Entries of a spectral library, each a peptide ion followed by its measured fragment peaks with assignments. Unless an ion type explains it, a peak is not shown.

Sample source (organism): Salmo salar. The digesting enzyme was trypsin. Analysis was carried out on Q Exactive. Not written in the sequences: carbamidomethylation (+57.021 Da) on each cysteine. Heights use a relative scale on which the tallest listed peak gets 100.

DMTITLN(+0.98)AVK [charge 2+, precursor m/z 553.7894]
moz 187.144, abundance 45, annotation TI-CO internal; moz 215.139, abundance 23, annotation TI internal; moz 219.079, abundance 100, annotation a2; moz 247.074, abundance 44, annotation b2; moz 317.218, abundance 32, annotation y3;
moz 330.111, abundance 41, annotation b3-H2O; moz 348.122, abundance 16, annotation b3; moz 432.244, abundance 56, annotation y4; moz 545.329, abundance 18, annotation y5; moz 646.377, abundance 58, annotation y6;
moz 759.462, abundance 23, annotation y7; moz 842.492, abundance 5, annotation y8-H2O; moz 860.509, abundance 26, annotation y8
Confidence: 0.98

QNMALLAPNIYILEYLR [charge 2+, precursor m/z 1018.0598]
moz 175.119, abundance 3, annotation y1; moz 212.103, abundance 4, annotation PN internal; moz 227.175, abundance 1, annotation LL internal; moz 325.186, abundance 4, annotation PNI internal; moz 357.122, abundance 56, annotation b3-NH3;
moz 391.196, abundance 2, annotation NIY internal; moz 428.160, abundance 100, annotation b4-NH3; moz 451.266, abundance 6, annotation y3; moz 488.251, abundance 3, annotation PNIY internal; moz 541.244, abundance 42, annotation b5-NH3;
moz 580.310, abundance 2, annotation y4; moz 601.335, abundance 2, annotation PNIYI internal; moz 647.369, abundance 1, annotation y10²⁺; moz 654.328, abundance 9, annotation b6-NH3; moz 693.392, abundance 4, annotation y5;
moz 714.421, abundance 1, annotation PNIYIL internal; moz 725.366, abundance 1, annotation b7-NH3; moz 806.476, abundance 3, annotation y6; moz 969.541, abundance 6, annotation y7; moz 1082.621, abundance 2, annotation y8;
moz 1179.642, abundance 1, annotation y9-NH3; moz 1196.666, abundance 2, annotation y9; moz 1276.705, abundance 2, annotation y10-NH3; moz 1293.720, abundance 71, annotation y10; moz 1347.736, abundance 1, annotation y11-NH3;
moz 1364.758, abundance 36, annotation y11; moz 1477.841, abundance 18, annotation y12; moz 1590.922, abundance 2, annotation y13
Confidence: 0.99

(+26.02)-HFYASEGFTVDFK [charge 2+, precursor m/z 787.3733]
moz 164.082, abundance 62, annotation b1; moz 283.155, abundance 28, annotation a2; moz 294.181, abundance 100, annotation y2; moz 311.150, abundance 67, annotation b2; moz 409.206, abundance 13, annotation y3;
moz 446.216, abundance 12, annotation a3; moz 474.214, abundance 24, annotation b3; moz 545.251, abundance 12, annotation b4; moz 614.265, abundance 25, annotation b5-H2O; moz 1048.457, abundance 13, annotation b9-H2O;
moz 1100.514, abundance 21, annotation y10; moz 1280.545, abundance 12, annotation b11
Confidence: 0.85